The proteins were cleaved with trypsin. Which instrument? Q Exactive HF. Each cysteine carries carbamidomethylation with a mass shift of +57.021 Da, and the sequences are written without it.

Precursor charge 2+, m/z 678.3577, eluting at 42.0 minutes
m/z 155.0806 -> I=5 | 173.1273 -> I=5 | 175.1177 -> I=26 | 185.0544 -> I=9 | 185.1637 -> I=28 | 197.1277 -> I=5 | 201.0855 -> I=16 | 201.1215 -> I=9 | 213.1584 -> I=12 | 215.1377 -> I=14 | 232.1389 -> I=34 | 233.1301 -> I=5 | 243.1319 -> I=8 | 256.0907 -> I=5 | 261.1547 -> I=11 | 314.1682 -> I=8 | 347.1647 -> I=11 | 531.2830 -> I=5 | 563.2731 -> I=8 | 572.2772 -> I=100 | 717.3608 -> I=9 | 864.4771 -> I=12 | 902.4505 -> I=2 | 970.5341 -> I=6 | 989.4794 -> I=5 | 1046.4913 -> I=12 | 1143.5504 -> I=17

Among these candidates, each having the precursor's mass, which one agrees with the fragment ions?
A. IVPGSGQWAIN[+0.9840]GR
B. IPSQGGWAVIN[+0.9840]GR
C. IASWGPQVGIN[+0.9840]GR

A, sequence IVPGSGQWAIN[+0.9840]GR.

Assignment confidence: 99%
Annotated peaks: {"572.2772": "y11(2+)", "232.1389": "y2", "185.1637": "a2", "175.1177": "y1", "1143.5504": "y11", "213.1584": "b2", "1046.4913": "y10", "347.1647": "y3", "717.3608": "y6", "563.2731": "y11-18(2+)", "531.2830": "y5", "989.4794": "y9", "155.0806": "internal PG", "197.1277": "internal VP", "902.4505": "y8"}